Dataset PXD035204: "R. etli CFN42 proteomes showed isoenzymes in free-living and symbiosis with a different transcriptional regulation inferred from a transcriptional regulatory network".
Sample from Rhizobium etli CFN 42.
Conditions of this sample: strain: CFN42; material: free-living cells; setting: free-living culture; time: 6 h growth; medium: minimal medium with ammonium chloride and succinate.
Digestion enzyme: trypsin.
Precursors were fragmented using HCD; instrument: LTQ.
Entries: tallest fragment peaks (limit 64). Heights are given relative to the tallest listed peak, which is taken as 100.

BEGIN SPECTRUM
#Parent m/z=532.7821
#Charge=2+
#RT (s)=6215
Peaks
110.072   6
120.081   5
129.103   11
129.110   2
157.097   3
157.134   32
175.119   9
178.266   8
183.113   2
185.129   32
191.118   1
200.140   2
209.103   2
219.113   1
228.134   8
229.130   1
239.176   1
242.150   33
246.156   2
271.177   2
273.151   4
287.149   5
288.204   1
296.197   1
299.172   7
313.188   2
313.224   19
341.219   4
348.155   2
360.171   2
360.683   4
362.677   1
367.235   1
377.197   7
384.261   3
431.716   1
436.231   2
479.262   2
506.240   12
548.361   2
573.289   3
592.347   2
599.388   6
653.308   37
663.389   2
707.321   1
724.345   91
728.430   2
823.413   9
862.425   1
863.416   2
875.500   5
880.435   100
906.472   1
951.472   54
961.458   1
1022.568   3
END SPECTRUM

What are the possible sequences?
IAGVAFEMAR 99%

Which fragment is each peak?
- F immonium, 120.081
- internal GV-28, 129.103
- internal GV, 157.097
- a2, 157.134
- y1, 175.119
- b2, 185.129
- internal AF-28, 191.118
- internal AF, 219.113
- internal AGV, 228.134
- y2-17, 229.130
- b3, 242.150
- y2, 246.156
- internal AGVA, 299.172
- a4, 313.224
- b4, 341.219
- internal AFE, 348.155
- y3-17, 360.171
- y6^2, 362.677
- y3, 377.197
- y8-18^2, 431.716
- y4, 506.240
- y5, 653.308
- y6-17, 707.321
- y6, 724.345
- y7, 823.413
- y8-18, 862.425
- y8-17, 863.416
- y8, 880.435
- y9, 951.472

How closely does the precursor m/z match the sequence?
The m/z calculates to 532.7815, so the error is +1.1 ppm.

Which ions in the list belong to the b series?
b2, b3 and b4.

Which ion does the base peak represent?
m/z 880.435, ion y8, the last 8 residues (GVAFEMAR), charge 1+.